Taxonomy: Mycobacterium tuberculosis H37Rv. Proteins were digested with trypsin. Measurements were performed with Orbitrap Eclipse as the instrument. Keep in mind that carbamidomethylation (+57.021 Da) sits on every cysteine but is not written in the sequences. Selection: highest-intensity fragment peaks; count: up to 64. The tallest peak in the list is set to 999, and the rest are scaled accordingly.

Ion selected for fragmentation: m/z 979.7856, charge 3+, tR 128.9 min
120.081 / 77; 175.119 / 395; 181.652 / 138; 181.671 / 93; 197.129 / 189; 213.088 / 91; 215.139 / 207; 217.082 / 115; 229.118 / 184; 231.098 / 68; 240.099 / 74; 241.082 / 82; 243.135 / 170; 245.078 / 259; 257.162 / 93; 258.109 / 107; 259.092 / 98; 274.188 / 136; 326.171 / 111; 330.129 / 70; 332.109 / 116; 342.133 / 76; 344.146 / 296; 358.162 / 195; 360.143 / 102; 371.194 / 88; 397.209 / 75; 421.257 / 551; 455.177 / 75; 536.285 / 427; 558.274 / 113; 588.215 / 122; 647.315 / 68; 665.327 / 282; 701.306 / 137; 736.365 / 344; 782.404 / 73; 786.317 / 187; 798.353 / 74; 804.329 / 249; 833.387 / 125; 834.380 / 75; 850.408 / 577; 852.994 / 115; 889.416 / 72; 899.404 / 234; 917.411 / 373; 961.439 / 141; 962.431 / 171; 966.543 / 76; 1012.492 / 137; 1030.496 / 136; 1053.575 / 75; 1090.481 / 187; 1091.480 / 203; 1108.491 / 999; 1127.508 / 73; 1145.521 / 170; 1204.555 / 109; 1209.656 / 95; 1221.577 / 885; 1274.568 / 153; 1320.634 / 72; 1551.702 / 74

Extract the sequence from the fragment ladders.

The 3+ precursor at m/z 979.7856 corresponds to a neutral mass of 2936.335 Da.

For the y series, read from the C-terminus and start from water plus a proton (19.018):
y1 175.119: +156.101 = R
y2 274.188: +99.069 = V
y3 421.257: +147.069 = F
y4 536.285: +115.028 = D
y5 665.327: +129.042 = E
y6 736.365: +71.038 = A
y7 850.408: +114.043 = N
y9 1108.491: +258.083 = a gap consistent with E + E
y10 1221.577: +113.086 = L/I
y11 1320.634: +99.057 = V
Mass difference, last y ion to MH+: 1616.71 = a gap of unknown composition

The b ions, taken from the N-terminus, build up from a proton (1.007):
b2 215.139: +214.132 = perhaps L/I + T (order unknown)
b? 804.329: +589.190 = a gap of unknown composition
b? 917.411: +113.082 = L/I
b? 1030.496: +113.085 = L/I
b? 1145.521: +115.025 = D
b? 1274.568: +129.047 = E

b 1274.568 plus y 1320.634 differs from the neutral mass plus two protons by 343.15 = a gap of unknown composition

Combined: {214.132}{589.190}LLDE{343.15}VL{258.083}NAEDFVR. These steps give only the mass of each gap. Any L could be I.

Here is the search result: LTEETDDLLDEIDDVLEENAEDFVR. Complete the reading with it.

214.132 = LT (calculated 214.132)
589.190 = EETDD (calculated 589.187)
343.15 = IDD (calculated 343.138)
258.083 = EE (calculated 258.085)
Its calculated mass is 2936.330 Da, and the precursor gives 2936.335.

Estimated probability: 0.99
Fragment assignments: 120.081 = Imm-F, 175.119 = y(1), 197.129 = b(2)-H2O, 213.088 = TE-H2O internal, 215.139 = b(2), 217.082 = TD internal, 229.118 = DL internal, 231.098 = TE internal, 241.082 = EE-H2O internal, 243.135 = EI internal, 245.078 = DE internal, 257.162 = y(2)-NH3, 259.092 = EE internal, 274.188 = y(2), 326.171 = b(3)-H2O, 330.129 = DDV internal, 332.109 = TDD internal, 342.133 = TEE-H2O internal, 344.146 = DDL internal, 358.162 = LDE internal, 360.143 = TEE internal, 421.257 = y(3), 536.285 = y(4), 647.315 = y(5)-H2O, 665.327 = y(5), 736.365 = y(6), 786.317 = b(7)-H2O, 804.329 = b(7), 833.387 = y(7)-NH3, 850.408 = y(7), 889.416 = a(8), 899.404 = b(8)-H2O, 917.411 = b(8), 961.439 = y(8)-H2O, 962.431 = y(8)-NH3, 1012.492 = b(9)-H2O, 1030.496 = b(9), 1090.481 = y(9)-H2O, 1091.480 = y(9)-H2O+i, 1108.491 = y(9), 1127.508 = b(10)-H2O, 1145.521 = b(10), 1204.555 = y(10)-NH3, 1221.577 = y(10), 1274.568 = b(11), 1320.634 = y(11)